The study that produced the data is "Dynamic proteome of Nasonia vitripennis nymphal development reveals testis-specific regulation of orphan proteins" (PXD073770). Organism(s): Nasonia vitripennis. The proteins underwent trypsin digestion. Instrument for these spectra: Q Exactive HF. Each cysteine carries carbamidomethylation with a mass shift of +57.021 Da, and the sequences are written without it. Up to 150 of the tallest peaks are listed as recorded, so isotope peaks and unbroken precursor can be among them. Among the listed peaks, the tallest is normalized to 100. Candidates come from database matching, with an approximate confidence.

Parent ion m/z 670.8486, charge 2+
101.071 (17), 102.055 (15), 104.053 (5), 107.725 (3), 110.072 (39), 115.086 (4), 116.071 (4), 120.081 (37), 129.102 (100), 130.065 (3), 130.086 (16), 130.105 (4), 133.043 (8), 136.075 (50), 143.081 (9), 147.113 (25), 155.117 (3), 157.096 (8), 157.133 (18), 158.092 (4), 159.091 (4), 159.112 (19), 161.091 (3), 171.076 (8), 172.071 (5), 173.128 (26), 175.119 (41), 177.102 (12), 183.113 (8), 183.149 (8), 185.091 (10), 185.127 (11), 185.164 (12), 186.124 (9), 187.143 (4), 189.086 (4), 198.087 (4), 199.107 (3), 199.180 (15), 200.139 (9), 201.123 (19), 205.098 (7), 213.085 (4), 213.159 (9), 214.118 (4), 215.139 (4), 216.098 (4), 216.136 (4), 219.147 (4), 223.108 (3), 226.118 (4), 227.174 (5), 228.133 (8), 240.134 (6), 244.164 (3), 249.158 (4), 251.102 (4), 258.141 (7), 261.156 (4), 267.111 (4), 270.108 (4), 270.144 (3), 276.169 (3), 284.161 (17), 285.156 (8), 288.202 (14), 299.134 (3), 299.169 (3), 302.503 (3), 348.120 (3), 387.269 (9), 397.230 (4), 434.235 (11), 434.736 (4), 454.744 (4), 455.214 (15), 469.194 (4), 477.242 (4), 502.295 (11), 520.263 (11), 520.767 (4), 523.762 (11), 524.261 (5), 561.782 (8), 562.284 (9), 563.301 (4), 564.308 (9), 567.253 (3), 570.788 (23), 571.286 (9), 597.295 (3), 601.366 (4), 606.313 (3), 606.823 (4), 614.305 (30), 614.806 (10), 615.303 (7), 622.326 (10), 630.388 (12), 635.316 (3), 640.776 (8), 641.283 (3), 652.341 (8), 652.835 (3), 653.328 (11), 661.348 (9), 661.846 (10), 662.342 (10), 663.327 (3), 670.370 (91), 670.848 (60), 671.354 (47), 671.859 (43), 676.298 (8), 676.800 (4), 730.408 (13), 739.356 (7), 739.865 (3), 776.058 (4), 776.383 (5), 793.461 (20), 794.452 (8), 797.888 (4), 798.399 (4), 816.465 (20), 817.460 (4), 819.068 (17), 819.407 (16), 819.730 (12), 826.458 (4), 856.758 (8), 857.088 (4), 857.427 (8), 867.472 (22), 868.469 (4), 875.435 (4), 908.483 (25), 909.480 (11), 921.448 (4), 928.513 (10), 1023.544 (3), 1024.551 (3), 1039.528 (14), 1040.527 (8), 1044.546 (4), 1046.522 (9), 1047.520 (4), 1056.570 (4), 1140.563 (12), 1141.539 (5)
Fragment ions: 104.053 is Imm-M | 136.075 is Imm-Y | 158.092 is y1-NH3 | 173.128 is a2 | 175.119 is y1 | 183.113 is b2-H2O | 201.123 is b2 | 284.161 is b3-H2O | 348.120 is int TMD | 387.269 is y3 | 397.230 is y6++ | 454.744 is y7++ | 469.194 is b8-NH3++ | 502.295 is y4 | 520.263 is y8++ | 520.767 is y8++ isotope | 561.782 is y9-H2O++ | 562.284 is y9-NH3++ | 570.788 is y9++ | 571.286 is y9++ isotope | 614.305 is y10++ | 614.806 is y10++ isotope | 615.303 is y10++ 2nd isotope | 630.388 is y5 | 661.846 is parent-H2O++ | 662.342 is parent-NH3++ | 670.848 is parent++ | 671.354 is parent++ isotope | 671.859 is parent++ 2nd isotope | 793.461 is y6 | 908.483 is y7 | 909.480 is y7 isotope | 1039.528 is y8 | 1040.527 is y8 isotope | 1140.563 is y9
Call: LSTMDYKDIVR
Confidence: 99%
Runners-up: none close
PTMs: none
Calculated mass: 1339.6806 Da
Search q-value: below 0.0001